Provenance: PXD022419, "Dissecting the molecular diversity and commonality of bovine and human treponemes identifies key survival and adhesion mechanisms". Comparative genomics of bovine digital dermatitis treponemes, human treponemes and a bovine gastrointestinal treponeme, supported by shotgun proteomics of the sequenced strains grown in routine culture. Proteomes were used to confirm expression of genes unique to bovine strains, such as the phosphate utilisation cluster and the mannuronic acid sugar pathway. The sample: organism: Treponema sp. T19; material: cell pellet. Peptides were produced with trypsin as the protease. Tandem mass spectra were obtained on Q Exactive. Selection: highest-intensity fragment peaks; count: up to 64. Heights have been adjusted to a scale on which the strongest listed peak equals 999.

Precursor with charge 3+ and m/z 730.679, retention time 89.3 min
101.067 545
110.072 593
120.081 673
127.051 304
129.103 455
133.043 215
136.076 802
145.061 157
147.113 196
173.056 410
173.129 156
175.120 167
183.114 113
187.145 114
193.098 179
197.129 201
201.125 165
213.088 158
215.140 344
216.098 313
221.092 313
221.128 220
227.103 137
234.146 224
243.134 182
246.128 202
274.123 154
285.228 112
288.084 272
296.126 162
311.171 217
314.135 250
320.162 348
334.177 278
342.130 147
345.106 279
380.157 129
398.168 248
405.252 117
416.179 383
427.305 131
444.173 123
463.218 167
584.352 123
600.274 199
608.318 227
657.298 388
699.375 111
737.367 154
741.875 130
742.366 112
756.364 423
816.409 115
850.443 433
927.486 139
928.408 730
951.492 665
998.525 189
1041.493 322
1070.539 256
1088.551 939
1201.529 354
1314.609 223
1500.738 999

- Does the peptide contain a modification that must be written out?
  Yes, this peptide carries deamidation on N1 and carbamidomethylation on C11.

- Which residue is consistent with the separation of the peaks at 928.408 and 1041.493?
  A residue mass of 113.084, that of leucine or isoleucine (L/I), matches the observed gap of 113.085.

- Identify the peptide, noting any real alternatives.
  N[Deamidated]GDGVLGYVLC[Carbamidomethyl]IGDVGHNDSK - 0.95

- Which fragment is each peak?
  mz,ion
147.113,y1
234.146,y2
463.218,y4
600.274,y5
657.298,y6
756.364,y7
928.408,y9
1041.493,y10
1201.529,y11
1314.609,y12
173.056,b2
288.084,b3
345.106,b4
444.173,b5
129.103,y1-H2O
145.061,a2
416.179,a5
320.162,internal-GYV
334.177,internal-LGY
110.072,H immonium
133.043,C(cam) immonium
136.076,Y immonium

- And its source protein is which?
  Glucose/galactose-binding lipoprotein (HMPREF9195_01199, A0AA87NS62, Treponema medium), residues 98 to 118.

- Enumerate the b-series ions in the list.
  b2, b3, b4 and b5.